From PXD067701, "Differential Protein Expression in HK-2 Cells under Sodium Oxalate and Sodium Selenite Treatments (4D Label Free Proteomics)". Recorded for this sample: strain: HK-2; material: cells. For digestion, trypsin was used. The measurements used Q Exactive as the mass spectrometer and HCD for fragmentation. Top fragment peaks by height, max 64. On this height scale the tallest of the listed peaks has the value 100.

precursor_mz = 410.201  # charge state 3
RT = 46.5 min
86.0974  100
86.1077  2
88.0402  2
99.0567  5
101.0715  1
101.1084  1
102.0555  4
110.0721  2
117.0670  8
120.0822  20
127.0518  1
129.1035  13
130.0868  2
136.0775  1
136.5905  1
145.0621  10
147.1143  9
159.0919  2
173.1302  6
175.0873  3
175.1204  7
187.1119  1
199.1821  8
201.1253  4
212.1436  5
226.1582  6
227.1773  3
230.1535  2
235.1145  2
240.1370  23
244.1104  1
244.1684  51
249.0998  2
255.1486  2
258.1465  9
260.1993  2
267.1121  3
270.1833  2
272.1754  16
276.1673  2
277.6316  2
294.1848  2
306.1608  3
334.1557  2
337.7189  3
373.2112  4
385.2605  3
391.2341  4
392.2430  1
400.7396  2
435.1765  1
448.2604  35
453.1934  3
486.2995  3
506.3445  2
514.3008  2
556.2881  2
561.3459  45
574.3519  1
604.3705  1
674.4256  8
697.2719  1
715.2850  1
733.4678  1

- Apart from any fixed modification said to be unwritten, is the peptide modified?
  Modifications to report: none.

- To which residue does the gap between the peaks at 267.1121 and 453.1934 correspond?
  The gap is 186.0813, which matches tryptophan (W), residue mass 186.0793.

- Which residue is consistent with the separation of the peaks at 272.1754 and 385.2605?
  Measured gap 113.0851 versus residue mass 113.0841: a match to leucine or isoleucine (L/I).

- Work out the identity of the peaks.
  {"y1": 175.1204, "y2": 272.1754, "y2^2": 136.5905, "y3": 385.2605, "y4": 514.3008, "b2": 267.1121, "b3": 453.1934, "b5": 715.2850, "y2-NH3": 255.1486, "y5-H2O^2": 306.1608, "b2-H2O": 249.0998, "b3-H2O": 435.1765, "b5-H2O": 697.2719, "a1": 102.0555, "immonium L/I": 86.0974, "immonium D": 88.0402, "immonium H": 110.0721, "immonium F": 120.0822, "immonium W": 159.0919}

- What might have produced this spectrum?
  EHWFDELPR
Match confidence: probable

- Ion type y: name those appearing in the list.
  y1, y2, y3 and y4.

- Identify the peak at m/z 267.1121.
  That's b2 at m/z 267.1121, in other words the first 2 residues (EH), charge 1+.